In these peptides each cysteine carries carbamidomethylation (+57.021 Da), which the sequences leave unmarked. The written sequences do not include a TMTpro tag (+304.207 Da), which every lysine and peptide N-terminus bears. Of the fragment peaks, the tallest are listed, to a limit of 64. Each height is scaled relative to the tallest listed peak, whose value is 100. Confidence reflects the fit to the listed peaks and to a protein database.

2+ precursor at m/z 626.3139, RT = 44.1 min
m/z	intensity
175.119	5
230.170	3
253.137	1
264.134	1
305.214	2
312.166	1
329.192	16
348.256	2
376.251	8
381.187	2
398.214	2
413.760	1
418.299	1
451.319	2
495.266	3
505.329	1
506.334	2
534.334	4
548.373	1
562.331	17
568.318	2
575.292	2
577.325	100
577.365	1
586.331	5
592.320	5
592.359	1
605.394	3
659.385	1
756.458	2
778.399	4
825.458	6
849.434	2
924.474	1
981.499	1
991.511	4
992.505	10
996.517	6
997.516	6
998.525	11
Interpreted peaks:
175.119,y1 +R
329.192,y3 +PG
376.251,b1 +A
562.331,b2 +W
659.385,b3 +P
312.166,y3-NH3
398.214,y4-H3PO4
495.266,y5-H3PO4
592.320,y6-H3PO4
778.399,y7-H3PO4
825.458,b5-H3PO4
348.256,a1
534.334,a2
577.325,precursor-H3PO4++
305.214,cleaved tag
Candidate: AWPPS(+79.97)PGR (confidence 99%)
Mods: phosphorylation on S5
Chemical formula: C48[13C]7H84N13[15N]2O16P
Backbone bonds with an ion: 5 of 7
Protein match: Junctional cadherin 5-associated protein (JCAD, Q9P266)
Species: Homo sapiens
Neutral mass: 1250.613 Da
Order taken from the database: P4-S5, P6-G7

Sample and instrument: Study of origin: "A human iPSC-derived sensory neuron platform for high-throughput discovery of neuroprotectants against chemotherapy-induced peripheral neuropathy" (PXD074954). Sample organism: Homo sapiens. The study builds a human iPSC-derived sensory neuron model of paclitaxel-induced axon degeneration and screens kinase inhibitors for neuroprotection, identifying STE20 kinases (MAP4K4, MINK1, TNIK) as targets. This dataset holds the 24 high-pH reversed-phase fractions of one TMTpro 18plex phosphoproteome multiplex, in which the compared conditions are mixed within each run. The sample: run type: fraction series; extract: Fe-NTA phosphopeptide enrichment; fraction: 24. The proteins had been digested by trypsin. Instrument used: Orbitrap Ascend. Fragmentation used: HCD.